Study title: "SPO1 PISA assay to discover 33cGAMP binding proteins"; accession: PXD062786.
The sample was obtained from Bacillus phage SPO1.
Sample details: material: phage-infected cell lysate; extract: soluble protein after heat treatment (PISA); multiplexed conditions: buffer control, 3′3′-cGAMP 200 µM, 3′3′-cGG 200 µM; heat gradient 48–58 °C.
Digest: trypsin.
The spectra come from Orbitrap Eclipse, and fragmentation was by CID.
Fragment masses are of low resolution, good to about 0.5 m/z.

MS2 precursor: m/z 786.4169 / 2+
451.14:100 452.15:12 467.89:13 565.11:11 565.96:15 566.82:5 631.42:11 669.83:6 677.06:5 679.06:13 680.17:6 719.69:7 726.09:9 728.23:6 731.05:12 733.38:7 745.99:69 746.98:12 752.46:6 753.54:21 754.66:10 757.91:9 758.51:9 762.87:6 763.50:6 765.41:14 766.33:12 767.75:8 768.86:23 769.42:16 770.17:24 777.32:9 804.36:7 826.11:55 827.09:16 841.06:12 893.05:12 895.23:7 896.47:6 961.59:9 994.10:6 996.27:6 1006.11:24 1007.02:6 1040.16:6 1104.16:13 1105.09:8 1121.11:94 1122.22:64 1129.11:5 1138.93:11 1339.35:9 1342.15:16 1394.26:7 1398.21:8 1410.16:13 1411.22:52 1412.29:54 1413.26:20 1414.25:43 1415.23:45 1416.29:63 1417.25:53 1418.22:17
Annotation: 451.14 = y1 | 565.96 = y2 | 679.06 = y3 | 826.11 = y4 | 1104.16 = y6 | 467.89 = b1 | 745.99 = b3 | 893.05 = b4 | 1006.11 = b5 | 1121.11 = b6 | 777.32 = prec-H2O^2 | 452.15 = y1 13C | 566.82 = y2 13C | 680.17 = y3 13C | 746.98 = b3 13C | 827.09 = y4 13C | 1007.02 = b5 13C | 1105.09 = y6 13C | 1122.22 = b6 13C
Best match: (tmtpro)-M(diox)YDFLDK(tmtpro) [90%]
Mods: a TMTpro tag on the N-terminus, dioxidation on M1 and a TMTpro tag on K7
Monoisotopic mass: 1570.8198 Da
Precursor mass error: -0.4 ppm
Intensity explained: 43%
Residues the ladder does not order: Y2-D3